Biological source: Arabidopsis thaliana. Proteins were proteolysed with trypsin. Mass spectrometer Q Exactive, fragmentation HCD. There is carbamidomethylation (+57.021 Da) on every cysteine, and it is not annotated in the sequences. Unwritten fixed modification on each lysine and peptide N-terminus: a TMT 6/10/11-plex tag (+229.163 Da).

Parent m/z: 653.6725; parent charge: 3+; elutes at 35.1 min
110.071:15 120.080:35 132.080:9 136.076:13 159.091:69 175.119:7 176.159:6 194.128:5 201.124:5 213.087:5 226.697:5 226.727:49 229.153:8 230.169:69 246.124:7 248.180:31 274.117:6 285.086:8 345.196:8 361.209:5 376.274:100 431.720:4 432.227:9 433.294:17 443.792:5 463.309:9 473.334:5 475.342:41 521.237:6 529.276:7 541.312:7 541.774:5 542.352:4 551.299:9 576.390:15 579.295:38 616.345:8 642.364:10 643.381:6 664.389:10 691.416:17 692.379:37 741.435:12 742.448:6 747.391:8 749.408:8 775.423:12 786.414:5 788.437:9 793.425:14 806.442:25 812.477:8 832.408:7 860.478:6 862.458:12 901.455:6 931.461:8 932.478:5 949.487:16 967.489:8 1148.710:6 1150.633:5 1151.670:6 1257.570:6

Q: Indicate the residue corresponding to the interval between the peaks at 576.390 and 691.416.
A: The interval measures 115.026 and matches aspartate (D), residue mass 115.027.

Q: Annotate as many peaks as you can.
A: 120.080 imm F, 159.091 imm W, 201.124 internal TV, 230.169 tag ion, 246.124 internal SW-CO, 274.117 internal SW, 345.196 b1, 376.274 y1, 432.227 b2, 475.342 y2, 551.299 a3, 576.390 y3, 579.295 b3, 664.389 a4, 691.416 y4, 692.379 b4, 775.423 b5-H2O, 788.437 y5-H2O, 793.425 b5, 806.442 y5, 949.487 b7-H2O, 967.489 b7

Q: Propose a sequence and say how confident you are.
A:
1. DSFLTSSWDDTVK | very high, 99%

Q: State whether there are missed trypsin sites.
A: None present.